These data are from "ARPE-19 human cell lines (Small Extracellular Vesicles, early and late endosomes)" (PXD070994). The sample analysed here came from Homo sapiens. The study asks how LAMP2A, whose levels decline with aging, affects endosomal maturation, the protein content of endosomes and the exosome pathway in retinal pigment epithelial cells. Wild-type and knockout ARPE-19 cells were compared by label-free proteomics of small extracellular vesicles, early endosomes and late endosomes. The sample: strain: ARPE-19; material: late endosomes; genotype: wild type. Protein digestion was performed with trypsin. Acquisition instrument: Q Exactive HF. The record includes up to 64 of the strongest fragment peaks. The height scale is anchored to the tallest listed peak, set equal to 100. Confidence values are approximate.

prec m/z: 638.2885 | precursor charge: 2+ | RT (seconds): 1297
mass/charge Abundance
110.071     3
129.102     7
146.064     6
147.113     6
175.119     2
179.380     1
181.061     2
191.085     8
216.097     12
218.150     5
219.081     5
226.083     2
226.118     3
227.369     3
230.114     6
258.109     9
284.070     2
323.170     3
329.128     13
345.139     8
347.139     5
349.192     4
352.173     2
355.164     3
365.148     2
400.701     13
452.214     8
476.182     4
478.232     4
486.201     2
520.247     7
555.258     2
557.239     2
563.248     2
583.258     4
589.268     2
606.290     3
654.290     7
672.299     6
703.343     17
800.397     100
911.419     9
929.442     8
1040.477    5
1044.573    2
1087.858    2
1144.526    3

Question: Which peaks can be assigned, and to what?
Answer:
| m/z | ion |
|---|---|
| 129.102 | y1-H2O |
| 147.113 | y1 |
| 191.085 | a2 |
| 216.097 | int SQ |
| 218.150 | y2 |
| 219.081 | b2 |
| 226.118 | int PQ |
| 230.114 | int QE-CO |
| 258.109 | int QE |
| 323.170 | int PPQ |
| 329.128 | b3-H2O |
| 345.139 | int SQE |
| 347.139 | b3 |
| 349.192 | y3 |
| 352.173 | y6(2+) |
| 400.701 | y7(2+) |
| 452.214 | int QEPP |
| 476.182 | b4 |
| 478.232 | y4 |
| 486.201 | int PQEM |
| 520.247 | y9-H2O(2+) |
| 557.239 | int PQEMA |
| 583.258 | int PPQEM |
| 589.268 | y5-NH3 |
| 606.290 | y5 |
| 654.290 | int PPQEMA |
| 703.343 | y6 |
| 800.397 | y7 |
| 911.419 | y8-H2O |
| 929.442 | y8 |
| 1040.477 | y9-NH3 |
| 1144.526 | y10 |

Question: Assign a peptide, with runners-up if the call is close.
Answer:
1) MSQEPPQEMAK (prob. 99%)